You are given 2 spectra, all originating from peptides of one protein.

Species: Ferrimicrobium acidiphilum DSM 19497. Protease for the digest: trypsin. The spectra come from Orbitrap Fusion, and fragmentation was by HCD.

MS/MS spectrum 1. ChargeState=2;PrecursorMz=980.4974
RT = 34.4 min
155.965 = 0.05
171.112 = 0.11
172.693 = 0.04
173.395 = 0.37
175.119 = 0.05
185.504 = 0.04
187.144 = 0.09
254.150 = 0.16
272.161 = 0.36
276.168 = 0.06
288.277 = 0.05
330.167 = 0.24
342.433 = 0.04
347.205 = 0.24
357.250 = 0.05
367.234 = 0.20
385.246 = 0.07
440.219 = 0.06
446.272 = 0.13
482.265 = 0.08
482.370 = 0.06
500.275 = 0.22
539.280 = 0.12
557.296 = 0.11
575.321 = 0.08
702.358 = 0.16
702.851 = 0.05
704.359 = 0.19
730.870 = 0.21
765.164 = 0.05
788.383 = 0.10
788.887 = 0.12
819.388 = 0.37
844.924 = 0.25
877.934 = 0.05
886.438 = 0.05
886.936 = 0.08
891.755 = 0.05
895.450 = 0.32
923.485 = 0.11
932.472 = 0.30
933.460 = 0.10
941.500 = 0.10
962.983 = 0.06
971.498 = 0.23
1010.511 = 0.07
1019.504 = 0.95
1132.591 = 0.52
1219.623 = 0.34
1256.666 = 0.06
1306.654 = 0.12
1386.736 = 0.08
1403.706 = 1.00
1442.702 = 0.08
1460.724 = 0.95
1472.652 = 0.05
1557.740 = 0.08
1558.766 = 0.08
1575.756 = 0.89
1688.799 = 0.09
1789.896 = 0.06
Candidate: AVTLDGPSSLSLDEEVATR
Confidence: 0.99
What each peak is: 171.112 b2, 175.119 y1, 254.150 b3-H2O, 272.161 b3, 276.168 y2, 330.167 int TLD, 347.205 y3, 357.250 a4, 367.234 b4-H2O, 385.246 b4, 446.272 y4, 482.265 b5-H2O, 500.275 b5, 539.280 b6-H2O, 557.296 b6, 575.321 y5, 702.358 y13++, 704.359 y6, 730.870 y14++, 788.383 y15++, 788.887 y15++ 13C, 819.388 y7, 844.924 y16++, 886.438 y17-H2O++, 886.936 y17-NH3++, 895.450 y17++, 923.485 b10-H2O, 932.472 y8, 941.500 b10, 971.498 p-H2O++, 1010.511 b11-H2O, 1019.504 y9, 1132.591 y10, 1219.623 y11, 1306.654 y12, 1403.706 y13, 1460.724 y14, 1557.740 y15-H2O, 1575.756 y15, 1789.896 y17

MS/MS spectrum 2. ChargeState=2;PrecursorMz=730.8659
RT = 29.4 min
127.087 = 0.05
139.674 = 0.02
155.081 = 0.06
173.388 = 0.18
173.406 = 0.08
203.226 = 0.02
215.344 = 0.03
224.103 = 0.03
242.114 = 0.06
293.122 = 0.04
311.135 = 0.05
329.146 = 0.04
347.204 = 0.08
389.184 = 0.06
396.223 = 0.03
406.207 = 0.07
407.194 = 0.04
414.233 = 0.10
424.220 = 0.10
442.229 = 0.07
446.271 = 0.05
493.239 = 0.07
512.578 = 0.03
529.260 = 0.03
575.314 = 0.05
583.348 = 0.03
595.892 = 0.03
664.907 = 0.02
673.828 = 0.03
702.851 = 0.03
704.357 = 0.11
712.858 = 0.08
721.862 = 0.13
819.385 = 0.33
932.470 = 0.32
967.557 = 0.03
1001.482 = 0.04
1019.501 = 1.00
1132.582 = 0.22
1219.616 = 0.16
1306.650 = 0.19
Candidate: GPSSLSLDEEVATR
Confidence: 0.99
What each peak is: 127.087 a2, 155.081 b2, 224.103 b3-H2O, 242.114 b3, 311.135 b4-H2O, 329.146 b4, 347.204 y3, 414.233 a5, 424.220 b5-H2O, 442.229 b5, 446.271 y4, 529.260 b6, 575.314 y5, 704.357 y6, 721.862 p-H2O++, 819.385 y7, 932.470 y8, 1001.482 y9-H2O, 1019.501 y9, 1132.582 y10, 1219.616 y11, 1306.650 y12

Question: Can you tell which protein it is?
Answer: Transketolase (tkt1, A0A0D8FXP6).

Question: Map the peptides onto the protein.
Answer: AVTLDGPSSLSLDEEVATR (199-217), GPSSLSLDEEVATR (204-217).

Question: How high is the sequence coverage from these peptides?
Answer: Out of 661 residues, 19; that is 3%.